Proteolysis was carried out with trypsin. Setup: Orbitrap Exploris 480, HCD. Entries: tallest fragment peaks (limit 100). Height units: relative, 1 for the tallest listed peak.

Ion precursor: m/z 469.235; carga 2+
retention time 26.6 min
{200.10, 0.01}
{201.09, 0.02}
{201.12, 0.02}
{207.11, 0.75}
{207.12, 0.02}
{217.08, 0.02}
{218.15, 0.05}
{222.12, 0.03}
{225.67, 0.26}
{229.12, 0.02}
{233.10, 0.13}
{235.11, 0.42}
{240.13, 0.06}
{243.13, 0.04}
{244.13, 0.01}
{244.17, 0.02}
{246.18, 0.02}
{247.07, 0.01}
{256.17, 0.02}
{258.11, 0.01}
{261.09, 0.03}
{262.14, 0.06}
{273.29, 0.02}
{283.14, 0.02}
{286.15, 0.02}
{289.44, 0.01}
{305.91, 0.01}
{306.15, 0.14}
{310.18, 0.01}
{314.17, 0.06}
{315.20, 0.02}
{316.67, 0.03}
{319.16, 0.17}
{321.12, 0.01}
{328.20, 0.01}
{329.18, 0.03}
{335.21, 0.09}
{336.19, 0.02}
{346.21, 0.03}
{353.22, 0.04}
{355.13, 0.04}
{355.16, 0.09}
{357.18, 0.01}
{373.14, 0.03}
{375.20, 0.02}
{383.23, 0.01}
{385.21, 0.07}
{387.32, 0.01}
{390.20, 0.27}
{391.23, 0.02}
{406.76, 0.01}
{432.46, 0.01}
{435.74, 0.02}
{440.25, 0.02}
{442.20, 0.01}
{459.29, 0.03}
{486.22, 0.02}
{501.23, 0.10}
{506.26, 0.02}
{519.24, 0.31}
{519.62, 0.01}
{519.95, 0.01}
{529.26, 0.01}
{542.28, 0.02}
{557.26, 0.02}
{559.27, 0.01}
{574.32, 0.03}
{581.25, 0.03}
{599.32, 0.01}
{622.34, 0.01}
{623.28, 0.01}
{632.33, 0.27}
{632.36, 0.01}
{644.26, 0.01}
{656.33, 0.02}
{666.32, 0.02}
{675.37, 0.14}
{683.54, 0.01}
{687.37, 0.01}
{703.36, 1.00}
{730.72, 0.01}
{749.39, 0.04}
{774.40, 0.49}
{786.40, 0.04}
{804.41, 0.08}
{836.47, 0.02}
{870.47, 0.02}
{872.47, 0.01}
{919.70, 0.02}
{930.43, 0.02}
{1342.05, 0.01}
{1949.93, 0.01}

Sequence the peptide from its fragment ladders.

The neutral mass calculated from the precursor m/z 469.235 and charge 2+ is 936.455 Da.

y ions, from the C-terminus, starting at water plus a proton (19.018):
y2 262.14: +243.12 = possibly D + K, or R + S
y3 319.16: +57.02 = G
y4 390.20: +71.04 = A
y5 519.24: +129.04 = E
y6 632.33: +113.09 = L/I
y7 703.36: +71.03 = A
y8 774.40: +71.04 = A
MH+ minus the last y ion: 163.06 = Y

The b ions, taken from the N-terminus, build up from a proton (1.007):
b2 235.11: +234.10 = possibly A + Y, or F + S, or H + P
b3 306.15: +71.04 = A

What the steps support is YAALEAG[243.12 Da]; they leave the rest open. L = Leu or Ile.

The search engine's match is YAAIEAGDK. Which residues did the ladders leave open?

243.12 = DK (calculated 243.122)
Its calculated mass is 936.455 Da, and the precursor gives 936.455.

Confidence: high
Peaks accounted for: 201.09: int(EA), 207.11: a2, 235.11: b2, 243.13: int(IE), 244.13: y2-H2O, 256.17: int(AAI), 258.11: int(EAG), 262.14: y2, 306.15: b3, 314.17: int(AIE), 316.67: y6(2+), 319.16: y3, 373.14: int(EAGD), 385.21: int(AAIE), 390.20: y4, 501.23: y5-H2O, 519.24: y5, 632.33: y6, 703.36: y7, 774.40: y8